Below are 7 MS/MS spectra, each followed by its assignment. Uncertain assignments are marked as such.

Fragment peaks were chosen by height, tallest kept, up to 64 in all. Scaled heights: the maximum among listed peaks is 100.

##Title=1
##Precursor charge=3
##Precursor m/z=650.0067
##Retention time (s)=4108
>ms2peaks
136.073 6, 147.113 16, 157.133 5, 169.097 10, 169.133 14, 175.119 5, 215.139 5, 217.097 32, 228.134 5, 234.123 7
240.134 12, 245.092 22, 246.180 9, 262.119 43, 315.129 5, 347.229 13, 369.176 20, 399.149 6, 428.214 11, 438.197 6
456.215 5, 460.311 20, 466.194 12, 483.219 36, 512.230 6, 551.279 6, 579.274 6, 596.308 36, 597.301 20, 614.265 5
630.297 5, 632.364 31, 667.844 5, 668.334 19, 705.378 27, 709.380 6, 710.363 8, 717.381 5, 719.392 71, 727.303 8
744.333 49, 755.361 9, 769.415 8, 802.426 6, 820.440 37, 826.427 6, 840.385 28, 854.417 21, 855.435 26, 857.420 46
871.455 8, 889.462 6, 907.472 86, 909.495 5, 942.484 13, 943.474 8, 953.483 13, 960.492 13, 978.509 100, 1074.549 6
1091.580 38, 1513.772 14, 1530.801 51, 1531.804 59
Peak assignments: 147.113 y1; 246.180 y2; 347.229 y3; 460.311 y4; 632.364 y6; 719.392 y7; 820.440 y8; 907.472 y9; 978.509 y10; 262.119 b2; 744.333 b7; 857.420 b8; 802.426 y8-H2O; 889.462 y9-H2O; 960.492 y10-H2O; 245.092 b2-NH3; 727.303 b7-NH3; 840.385 b8-NH3; 953.483 b9-NH3; 234.123 a2; 169.097 internal PA; 215.139 internal LT; 228.134 internal NI; 240.134 internal PAA; 315.129 internal AEN; 369.176 internal PAAE; 428.214 internal AENI; 483.219 internal PAAEN
Peptide matches: {"FNPAAENILASTSGDLTVK": "99%"}
Theoretical neutral mass: 1946.9949 Da
Specificity: one end was not made by the enzyme

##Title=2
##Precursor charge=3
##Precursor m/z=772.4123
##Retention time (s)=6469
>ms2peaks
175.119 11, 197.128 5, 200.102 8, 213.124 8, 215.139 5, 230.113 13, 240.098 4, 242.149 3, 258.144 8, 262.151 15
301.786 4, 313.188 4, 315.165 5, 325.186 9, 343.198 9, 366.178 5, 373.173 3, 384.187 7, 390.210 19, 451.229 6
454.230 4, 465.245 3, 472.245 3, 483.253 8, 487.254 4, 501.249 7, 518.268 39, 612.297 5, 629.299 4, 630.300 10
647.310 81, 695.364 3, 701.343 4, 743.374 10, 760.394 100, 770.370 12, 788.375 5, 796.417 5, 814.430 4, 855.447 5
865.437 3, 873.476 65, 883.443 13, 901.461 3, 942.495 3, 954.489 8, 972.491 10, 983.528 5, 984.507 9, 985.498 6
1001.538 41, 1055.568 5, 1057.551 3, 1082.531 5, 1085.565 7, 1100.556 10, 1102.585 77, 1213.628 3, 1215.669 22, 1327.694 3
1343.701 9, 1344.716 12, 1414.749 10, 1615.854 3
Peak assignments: 175.119 y1; 262.151 y2; 390.210 y3; 518.268 y4; 647.310 y5; 760.394 y6; 873.476 y7; 1001.538 y8; 1102.585 y9; 1215.669 y10; 1414.749 y12; 258.144 b3; 315.165 b4; 630.300 b7; 701.343 b8; 788.375 b9; 901.461 b10; 972.491 b11; 1100.556 b12; 1213.628 b13; 501.249 y4-NH3; 629.299 y5-H2O; 743.374 y6-NH3; 983.528 y8-H2O; 984.507 y8-NH3; 1085.565 y9-NH3; 384.187 b5-H2O; 483.253 b6-H2O; 612.297 b7-H2O; 770.370 b9-H2O; 883.443 b10-H2O; 954.489 b11-H2O; 1082.531 b12-H2O; 197.128 internal IT-H2O; 200.102 internal AQ; 215.139 internal IT; 230.113 internal TQ; 242.149 internal QI; 313.188 internal LAQ; 325.186 internal QIT-H2O; 343.198 internal QIT; 373.173 internal GSVE
Peptide matches: {"SAVGSVEASLAQITQLLEQQSR": "99%"}
Theoretical neutral mass: 2314.2129 Da
Specificity: one end was not made by the enzyme

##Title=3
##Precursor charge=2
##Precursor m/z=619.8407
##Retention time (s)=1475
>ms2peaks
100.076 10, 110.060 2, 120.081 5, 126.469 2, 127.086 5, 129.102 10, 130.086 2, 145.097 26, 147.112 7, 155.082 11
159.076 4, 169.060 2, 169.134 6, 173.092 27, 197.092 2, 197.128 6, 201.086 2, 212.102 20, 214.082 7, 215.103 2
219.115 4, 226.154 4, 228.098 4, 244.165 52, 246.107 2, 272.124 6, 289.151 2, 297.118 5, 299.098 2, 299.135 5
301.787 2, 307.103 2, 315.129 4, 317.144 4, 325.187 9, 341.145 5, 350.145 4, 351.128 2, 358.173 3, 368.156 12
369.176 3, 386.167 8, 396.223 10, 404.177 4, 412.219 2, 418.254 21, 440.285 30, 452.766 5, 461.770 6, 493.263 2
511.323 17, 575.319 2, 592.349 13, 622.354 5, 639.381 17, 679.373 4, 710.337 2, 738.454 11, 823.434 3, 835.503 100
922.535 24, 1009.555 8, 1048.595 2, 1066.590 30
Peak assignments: 147.112 y1; 244.165 y2; 440.285 y4; 511.323 y5; 639.381 y6; 738.454 y7; 835.503 y8; 418.254 y8^2+; 922.535 y9; 461.770 y9^2+; 1009.555 y10; 1066.590 y11; 173.092 b2; 317.144 b4; 404.177 b5; 129.102 y1-H2O; 130.086 y1-NH3; 226.154 y2-H2O; 622.354 y6-NH3; 452.766 y9-H2O^2+; 575.319 y12-H2O^2+; 155.082 b2-H2O; 212.102 b3-H2O; 299.135 b4-H2O; 386.167 b5-H2O; 145.097 a2; 289.151 a4; 159.076 internal TG; 169.134 internal PV-CO; 197.128 internal PV; 228.098 internal TGS-H2O; 246.107 internal TGS; 272.124 internal SSP; 325.187 internal PVQ; 396.223 internal PVQA; 412.219 internal SPVQ; 592.349 internal PVQAPV
Peptide matches: {"ATGSSPVQAPVPK": "99%"}
Theoretical neutral mass: 1237.6667 Da
Specificity: one end was not made by the enzyme

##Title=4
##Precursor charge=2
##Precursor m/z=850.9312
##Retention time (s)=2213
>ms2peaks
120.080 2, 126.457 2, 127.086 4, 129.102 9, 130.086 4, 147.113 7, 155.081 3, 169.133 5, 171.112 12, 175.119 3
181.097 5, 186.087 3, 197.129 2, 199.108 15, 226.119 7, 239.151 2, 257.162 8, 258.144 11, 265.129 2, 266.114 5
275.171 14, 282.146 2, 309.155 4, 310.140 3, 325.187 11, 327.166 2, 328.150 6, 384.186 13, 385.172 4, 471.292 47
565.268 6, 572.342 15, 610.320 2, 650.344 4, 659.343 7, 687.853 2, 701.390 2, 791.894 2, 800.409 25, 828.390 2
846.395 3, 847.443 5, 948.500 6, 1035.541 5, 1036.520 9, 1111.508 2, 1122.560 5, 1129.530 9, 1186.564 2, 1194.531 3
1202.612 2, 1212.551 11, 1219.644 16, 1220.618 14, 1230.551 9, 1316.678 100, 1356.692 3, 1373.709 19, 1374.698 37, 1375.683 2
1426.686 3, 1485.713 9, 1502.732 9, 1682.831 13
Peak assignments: 147.113 y1; 275.171 y2; 471.292 y4; 572.342 y5; 948.500 y8; 1035.541 y9; 1122.560 y10; 1219.644 y11; 610.320 y11^2+; 1316.678 y12; 1373.709 y13; 1502.732 y14; 800.409 y15^2+; 199.108 b2; 328.150 b3; 385.172 b4; 1129.530 b11; 1230.551 b12; 1426.686 b14; 129.102 y1-H2O; 130.086 y1-NH3; 257.162 y2-H2O; 258.144 y2-NH3; 1202.612 y11-NH3; 650.344 y12-NH3^2+; 1356.692 y13-NH3; 1485.713 y14-NH3; 791.894 y15-NH3^2+; 181.097 b2-H2O; 310.140 b3-H2O; 1111.508 b11-H2O; 1212.551 b12-H2O; 171.112 a2; 127.086 internal GP-CO; 155.081 internal GP; 169.133 internal PV-CO; 197.129 internal PV; 282.146 internal PPS; 309.155 internal QTP-H2O; 325.187 internal PVQ; 327.166 internal QTP; 120.080 imm F
Peptide matches: {"TPQ[Deamidated]GPPSSTFQTPVQK": "50%", "TPQGPPSSTFQ[Deamidated]TPVQK": "15%"}

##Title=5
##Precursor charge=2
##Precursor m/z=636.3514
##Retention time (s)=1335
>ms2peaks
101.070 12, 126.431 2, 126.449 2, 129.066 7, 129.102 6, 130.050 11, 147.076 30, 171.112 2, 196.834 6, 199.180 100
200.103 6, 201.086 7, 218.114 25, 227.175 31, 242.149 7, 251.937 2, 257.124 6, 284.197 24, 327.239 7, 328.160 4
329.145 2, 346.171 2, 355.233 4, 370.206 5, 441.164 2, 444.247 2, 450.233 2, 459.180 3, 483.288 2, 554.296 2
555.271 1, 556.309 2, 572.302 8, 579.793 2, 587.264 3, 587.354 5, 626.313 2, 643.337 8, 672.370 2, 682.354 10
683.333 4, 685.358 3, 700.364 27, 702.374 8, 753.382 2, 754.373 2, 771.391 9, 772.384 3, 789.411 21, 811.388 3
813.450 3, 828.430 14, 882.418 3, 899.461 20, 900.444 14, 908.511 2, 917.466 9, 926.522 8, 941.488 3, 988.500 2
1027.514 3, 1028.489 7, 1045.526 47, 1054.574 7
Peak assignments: 147.076 y1; 218.114 y2; 346.171 y3; 587.354 y5; 702.374 y6; 789.411 y7; 917.466 y8; 988.500 y9; 1045.526 y10; 227.175 b2; 284.197 b3; 355.233 b4; 483.288 b5; 685.358 b7; 813.450 b8; 926.522 b9; 1054.574 b10; 129.066 y1-H2O; 130.050 y1-NH3; 200.103 y2-H2O; 201.086 y2-NH3; 328.160 y3-H2O; 329.145 y3-NH3; 771.391 y7-H2O; 772.384 y7-NH3; 899.461 y8-H2O; 900.444 y8-NH3; 450.233 y8-H2O^2+; 1027.514 y10-H2O; 1028.489 y10-NH3; 908.511 b9-H2O; 199.180 a2; 327.239 a4; 171.112 internal IG; 242.149 internal IQ; 257.124 internal GAQ; 370.206 internal IGAQ; 444.247 internal SDKI; 101.070 imm Q
Peptide matches: {"IIGAQSDKIQAQ": "99%"}
Theoretical neutral mass: 1270.6881 Da
Specificity: one end was not made by the enzyme

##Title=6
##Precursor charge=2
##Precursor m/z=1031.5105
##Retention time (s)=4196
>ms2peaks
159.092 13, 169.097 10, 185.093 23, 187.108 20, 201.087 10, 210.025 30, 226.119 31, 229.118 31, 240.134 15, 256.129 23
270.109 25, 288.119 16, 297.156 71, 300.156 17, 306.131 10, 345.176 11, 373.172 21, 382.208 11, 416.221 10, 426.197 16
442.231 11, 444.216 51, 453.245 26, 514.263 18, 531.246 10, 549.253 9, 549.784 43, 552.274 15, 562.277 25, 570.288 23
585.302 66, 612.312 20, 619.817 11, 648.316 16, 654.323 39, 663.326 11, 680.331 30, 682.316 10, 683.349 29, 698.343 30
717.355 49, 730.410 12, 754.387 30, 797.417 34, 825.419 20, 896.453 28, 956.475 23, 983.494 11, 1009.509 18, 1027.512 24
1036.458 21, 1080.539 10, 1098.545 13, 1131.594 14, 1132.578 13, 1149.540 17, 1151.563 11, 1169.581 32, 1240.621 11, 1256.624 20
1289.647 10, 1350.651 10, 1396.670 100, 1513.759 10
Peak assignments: 306.131 y3; 549.253 y6; 648.316 y7; 442.231 b5; 570.288 b6; 717.355 b7; 956.475 b10; 1027.512 b11; 1098.545 b12; 1169.581 b13; 1256.624 b14; 1513.759 b17; 288.119 y3-H2O; 531.246 y6-H2O; 185.093 b2-H2O; 256.129 b3-H2O; 552.274 b6-H2O; 1009.509 b11-H2O; 1080.539 b12-H2O; 1151.563 b13-H2O; 1396.670 b16-H2O; 240.134 internal APA; 297.156 internal PAQ; 300.156 internal VEA; 345.176 internal SSAV; 373.172 internal GSVE; 382.208 internal PAAAA; 453.245 internal PAAAAA; 612.312 internal PAQFPA
Peptide matches: {"TTAPAQFPAAAAASSAVGSVEAS": "99%"}
Theoretical neutral mass: 2061.0015 Da
Specificity: one end was not made by the enzyme

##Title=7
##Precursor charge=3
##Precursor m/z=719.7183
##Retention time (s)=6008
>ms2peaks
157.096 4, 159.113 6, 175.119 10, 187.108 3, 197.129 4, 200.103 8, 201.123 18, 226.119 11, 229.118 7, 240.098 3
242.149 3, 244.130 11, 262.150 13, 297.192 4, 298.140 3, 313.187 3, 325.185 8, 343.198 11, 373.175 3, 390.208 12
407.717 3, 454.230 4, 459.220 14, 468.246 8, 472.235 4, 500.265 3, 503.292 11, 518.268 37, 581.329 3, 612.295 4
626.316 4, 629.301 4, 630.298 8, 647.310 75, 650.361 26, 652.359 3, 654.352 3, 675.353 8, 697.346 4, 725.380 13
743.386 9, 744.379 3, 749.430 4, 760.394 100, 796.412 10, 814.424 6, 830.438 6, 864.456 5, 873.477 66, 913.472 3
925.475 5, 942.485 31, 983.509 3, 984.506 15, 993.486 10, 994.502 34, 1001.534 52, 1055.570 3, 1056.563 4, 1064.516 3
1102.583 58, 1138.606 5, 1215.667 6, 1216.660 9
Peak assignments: 175.119 y1; 262.150 y2; 390.208 y3; 518.268 y4; 647.310 y5; 760.394 y6; 873.477 y7; 1001.534 y8; 1102.583 y9; 1215.667 y10; 157.096 b2; 244.130 b3; 343.198 b4; 472.235 b5; 743.386 b8; 814.424 b9; 942.485 b10; 1055.570 b11; 629.301 y5-H2O; 984.506 y8-NH3; 226.119 b3-H2O; 325.185 b4-H2O; 454.230 b5-H2O; 612.295 b7-H2O; 725.380 b8-H2O; 796.412 b9-H2O; 1138.606 b12-H2O; 159.113 internal SV-CO; 187.108 internal SV; 200.103 internal AQ; 201.123 internal SL; 229.118 internal VE; 242.149 internal QI; 313.187 internal LAQ
Peptide matches: {"VGSVEASLAQITQLLEQQSR": "90%"}
Theoretical neutral mass: 2156.1437 Da
Specificity: one end was not made by the enzyme

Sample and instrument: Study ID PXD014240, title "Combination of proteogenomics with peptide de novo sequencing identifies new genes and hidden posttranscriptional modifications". The sample originates from Sordaria macrospora. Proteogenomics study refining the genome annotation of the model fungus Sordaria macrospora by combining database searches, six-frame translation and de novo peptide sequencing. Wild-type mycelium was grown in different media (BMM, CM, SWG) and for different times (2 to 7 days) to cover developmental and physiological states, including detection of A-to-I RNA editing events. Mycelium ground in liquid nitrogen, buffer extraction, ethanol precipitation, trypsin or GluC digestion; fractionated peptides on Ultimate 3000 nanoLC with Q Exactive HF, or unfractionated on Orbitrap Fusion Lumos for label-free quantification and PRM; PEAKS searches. Experimental condition: strain: R19027 (wild type); genotype: wild type; genome: PRJNA391581; material: mycelium; time: 7 days; medium: BMM liquid medium; method: trypsin digestion, pH 8. Enzymatic digestion was performed using trypsin.